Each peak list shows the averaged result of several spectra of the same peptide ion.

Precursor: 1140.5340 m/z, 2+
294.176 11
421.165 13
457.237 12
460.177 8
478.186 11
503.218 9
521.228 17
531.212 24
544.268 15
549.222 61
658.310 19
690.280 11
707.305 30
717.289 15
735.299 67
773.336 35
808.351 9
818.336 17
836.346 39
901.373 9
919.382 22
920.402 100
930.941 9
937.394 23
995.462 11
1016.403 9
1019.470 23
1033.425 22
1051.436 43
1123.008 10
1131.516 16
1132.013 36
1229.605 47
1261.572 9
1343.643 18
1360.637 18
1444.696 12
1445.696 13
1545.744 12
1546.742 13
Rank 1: SGFEGAWTTNPLVFDNSYFK
Conf.: high, 99%
Not ruled out: none
Matched intensity: 93%; Bonds covered: 14 of 19; Residues the ladder does not order: S1-E4, P11-L12, F19-K20
Ions assigned:
| m/z | ion |
|---|---|
| 294.18 | y2 |
| 457.24 | y3 |
| 544.27 | y4 |
| 658.31 | y5 |
| 773.34 | y6 |
| 920.40 | y7 |
| 1019.47 | y8 |
| 1229.61 | y10 |
| 1343.64 | y11 |
| 1444.70 | y12 |
| 1545.74 | y13 |
| 421.17 | b4 |
| 478.19 | b5 |
| 549.22 | b6 |
| 735.30 | b7 |
| 836.35 | b8 |
| 937.39 | b9 |
| 1051.44 | b10 |
| 1261.57 | b12 |
| 1360.64 | b13 |
| 460.18 | b5-18 |
| 531.21 | b6-18 |
| 717.29 | b7-18 |
| 818.34 | b8-18 |
| 919.38 | b9-18 |
| 1033.43 | b10-18 |
| 521.23 | a6 |
| 707.31 | a7 |
| 808.35 | a8 |
| 1131.52 | prec-18^2 |
| 1132.01 | prec-17^2 |
| 503.22 | int(WTTN) |
| 1445.70 | y12 13C |
| 1546.74 | y13 13C |

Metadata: This one is from Zea mays. MS/MS fragmentation: CID.